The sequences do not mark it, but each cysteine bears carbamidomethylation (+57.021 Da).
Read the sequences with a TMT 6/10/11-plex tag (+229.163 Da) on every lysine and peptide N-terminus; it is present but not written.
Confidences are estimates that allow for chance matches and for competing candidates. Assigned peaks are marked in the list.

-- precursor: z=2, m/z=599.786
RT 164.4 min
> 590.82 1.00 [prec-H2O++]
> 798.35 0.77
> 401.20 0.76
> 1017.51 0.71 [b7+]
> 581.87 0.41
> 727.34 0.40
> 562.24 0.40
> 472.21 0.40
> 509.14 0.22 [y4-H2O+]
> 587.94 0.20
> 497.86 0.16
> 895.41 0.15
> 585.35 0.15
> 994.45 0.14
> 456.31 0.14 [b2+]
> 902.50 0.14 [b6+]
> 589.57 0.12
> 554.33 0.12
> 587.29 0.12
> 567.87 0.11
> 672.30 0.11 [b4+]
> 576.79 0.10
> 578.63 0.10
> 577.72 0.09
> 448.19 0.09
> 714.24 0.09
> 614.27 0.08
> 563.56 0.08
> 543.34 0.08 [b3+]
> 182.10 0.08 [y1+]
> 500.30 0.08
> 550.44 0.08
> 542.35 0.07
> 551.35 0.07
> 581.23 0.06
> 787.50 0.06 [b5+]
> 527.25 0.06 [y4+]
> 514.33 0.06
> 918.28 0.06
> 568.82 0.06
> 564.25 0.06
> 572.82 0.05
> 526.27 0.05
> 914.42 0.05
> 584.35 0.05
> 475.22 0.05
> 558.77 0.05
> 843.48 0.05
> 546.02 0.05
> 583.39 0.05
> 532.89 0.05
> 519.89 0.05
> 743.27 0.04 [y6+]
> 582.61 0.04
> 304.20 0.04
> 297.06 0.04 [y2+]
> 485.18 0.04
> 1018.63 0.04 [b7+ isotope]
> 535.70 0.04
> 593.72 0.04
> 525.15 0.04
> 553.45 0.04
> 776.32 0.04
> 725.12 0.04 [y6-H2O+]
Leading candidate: LLSEDDDY 98%
PTMs: only the fixed ones
Chemical formula: C49[13C]4H80N9[15N]O21
Theoretical neutral mass: 1197.5604 Da
Explained intensity: 30%
Bond coverage: 6 of 7
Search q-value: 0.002
Source protein: Heparin cofactor 2 (Serpind1, Q64268)
Residues: 67-74
Precursor neutral mass: 1197.557 Da

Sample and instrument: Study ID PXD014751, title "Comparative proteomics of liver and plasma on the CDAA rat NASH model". Derived from Rattus norvegicus. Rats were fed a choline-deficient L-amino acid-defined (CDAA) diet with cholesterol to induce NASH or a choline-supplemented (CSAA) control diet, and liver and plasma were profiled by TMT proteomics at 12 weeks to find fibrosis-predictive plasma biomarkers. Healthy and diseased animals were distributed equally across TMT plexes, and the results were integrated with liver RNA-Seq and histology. The sample: strain: Han Wistar (RjHan:WI); time: 12 weeks on diet; diet: CDAA and CSAA animals mixed in one TMT plex. The digestion used trypsin. These are CID spectra acquired on Orbitrap Fusion Lumos. Fragment m/z values are accurate only to about 0.5.